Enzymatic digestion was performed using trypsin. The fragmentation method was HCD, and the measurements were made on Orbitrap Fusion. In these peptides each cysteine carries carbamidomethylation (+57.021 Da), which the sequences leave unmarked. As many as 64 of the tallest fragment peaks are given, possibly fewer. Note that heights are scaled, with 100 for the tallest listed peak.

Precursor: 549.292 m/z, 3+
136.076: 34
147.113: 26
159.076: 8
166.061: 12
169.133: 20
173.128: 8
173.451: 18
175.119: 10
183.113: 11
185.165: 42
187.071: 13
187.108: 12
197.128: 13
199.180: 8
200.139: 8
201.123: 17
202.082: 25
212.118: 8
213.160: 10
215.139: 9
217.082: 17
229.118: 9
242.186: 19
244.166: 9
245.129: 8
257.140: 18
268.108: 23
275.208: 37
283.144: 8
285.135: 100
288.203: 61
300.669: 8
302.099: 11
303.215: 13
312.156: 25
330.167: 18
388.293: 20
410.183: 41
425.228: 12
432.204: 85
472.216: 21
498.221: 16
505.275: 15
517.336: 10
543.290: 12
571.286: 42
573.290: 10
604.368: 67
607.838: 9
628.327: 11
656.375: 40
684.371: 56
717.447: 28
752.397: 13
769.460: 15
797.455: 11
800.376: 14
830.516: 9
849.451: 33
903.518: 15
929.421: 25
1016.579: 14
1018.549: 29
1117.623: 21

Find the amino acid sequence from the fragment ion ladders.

Precursor record: m/z 549.292 | charge 3+ | neutral mass 1644.854 Da.

The y series goes from the C-terminus, and its starting value is water plus a proton (19.018):
y1 147.113: +128.095 = K
y2 275.208: +128.095 = K
y3 388.293: +113.085 = L/I
y4 517.336: +129.043 = E
y5 604.368: +87.032 = S
y6 717.447: +113.079 = L/I
y? 903.518: +186.071 = a gap that fits W, or A + D, or E + G (order open)
y? 1018.549: +115.031 = D
y? 1117.623: +99.074 = V
MH+ - last y ion: 528.24 = a stretch that the mass alone does not identify

b fragments, read from the N-terminus, starting with one proton (1.007):
b2 285.135: +284.128 = a gap that fits F + H (order open)
b3 432.204: +147.069 = F
b5 628.327: +196.123 = a gap that fits P + V (order open)
b7 800.376: +172.049 = a gap that fits D + G (order open)
b8 929.421: +129.045 = E

Joining the ladders at b 432.204 and y 1117.623: 97.04 = P
Joining the ladders at b 800.376 and y 903.518: 57.03 = G

Sequence with mass gaps: [284.128 Da]FPVDGELSELKK. Read L as L or I.

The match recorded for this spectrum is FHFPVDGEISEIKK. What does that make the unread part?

284.128 = FH (calculated 284.127)
Calculated mass 1644.851 Da; observed 1644.854 Da.

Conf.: firm
What each peak is:
y1	147.11
a2	257.14
y2	275.21
b2	285.14
int. DGE	302.10
int. PVD	312.16
int. EIS	330.17
y3	388.29
b3	432.20
int. PVDGE	498.22
y4	517.34
p-18^3	543.29
y5	604.37
y11^2	607.84
b5	628.33
y6	717.45
b7	800.38
y8	903.52
b8	929.42
y9	1018.55
y10	1117.62